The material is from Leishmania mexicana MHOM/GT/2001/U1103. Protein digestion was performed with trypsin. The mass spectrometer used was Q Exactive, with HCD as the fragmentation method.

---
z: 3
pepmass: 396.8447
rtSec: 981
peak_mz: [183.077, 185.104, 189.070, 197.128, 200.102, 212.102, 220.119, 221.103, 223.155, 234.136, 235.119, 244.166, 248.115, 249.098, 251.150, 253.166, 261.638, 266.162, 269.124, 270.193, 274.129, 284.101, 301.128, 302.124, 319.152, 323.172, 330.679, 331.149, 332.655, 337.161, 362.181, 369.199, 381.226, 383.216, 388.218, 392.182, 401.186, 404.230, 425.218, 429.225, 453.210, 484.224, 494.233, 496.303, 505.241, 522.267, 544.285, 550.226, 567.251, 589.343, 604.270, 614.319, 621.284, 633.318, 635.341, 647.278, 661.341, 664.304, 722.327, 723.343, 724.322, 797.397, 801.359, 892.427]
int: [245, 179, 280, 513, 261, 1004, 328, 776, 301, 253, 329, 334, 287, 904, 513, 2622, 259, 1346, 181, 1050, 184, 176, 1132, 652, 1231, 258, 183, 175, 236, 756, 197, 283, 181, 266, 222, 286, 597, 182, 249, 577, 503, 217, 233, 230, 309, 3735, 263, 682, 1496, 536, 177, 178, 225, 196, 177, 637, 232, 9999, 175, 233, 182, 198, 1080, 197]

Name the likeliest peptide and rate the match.
GMAQHPNYDR 99%

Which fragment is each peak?
189.070 → b2
332.655 → y5^2
337.161 → internal AQH
392.182 → y6-18^2
401.186 → y6^2
453.210 → y3
550.226 → y4-17
567.251 → y4
604.270 → b6-18
647.278 → y5-17
664.304 → y5
801.359 → y6